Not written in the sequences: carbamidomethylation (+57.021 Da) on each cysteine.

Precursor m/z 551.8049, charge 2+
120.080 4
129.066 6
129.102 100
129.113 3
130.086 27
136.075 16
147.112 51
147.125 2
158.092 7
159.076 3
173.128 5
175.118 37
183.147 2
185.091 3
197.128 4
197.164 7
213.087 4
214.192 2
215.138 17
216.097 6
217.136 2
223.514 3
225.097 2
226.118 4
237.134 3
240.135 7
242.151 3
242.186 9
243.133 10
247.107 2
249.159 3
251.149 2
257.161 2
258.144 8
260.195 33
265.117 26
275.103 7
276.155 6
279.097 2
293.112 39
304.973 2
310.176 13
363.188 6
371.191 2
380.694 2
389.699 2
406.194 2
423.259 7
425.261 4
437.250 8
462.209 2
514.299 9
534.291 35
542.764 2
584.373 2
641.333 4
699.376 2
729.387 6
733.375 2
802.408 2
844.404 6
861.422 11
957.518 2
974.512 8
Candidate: KIQELQSEK - near certain, 98%
PTMs: none
Intensity explained: 39%
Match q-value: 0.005
From protein: Rho-associated protein kinase 1 (Rock1, P70335)
Protein's organism: Mus musculus
Observed mass: 1101.595 Da
Ions assigned:
* 129.10 = y1-H2O
* 130.09 = y1-NH3
* 147.11 = y1
* 214.19 = a2
* 242.19 = b2
* 258.14 = y2-H2O
* 276.16 = y2
* 363.19 = y3
* 371.19 = int IQE
* 733.38 = y6
* 844.40 = y7-NH3
* 861.42 = y7
* 974.51 = y8

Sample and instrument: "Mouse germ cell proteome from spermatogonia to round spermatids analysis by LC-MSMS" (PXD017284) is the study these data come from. The sample material stems from Mus musculus. Proteins were digested with trypsin. Precursors were fragmented using HCD; instrument: Q Exactive HF.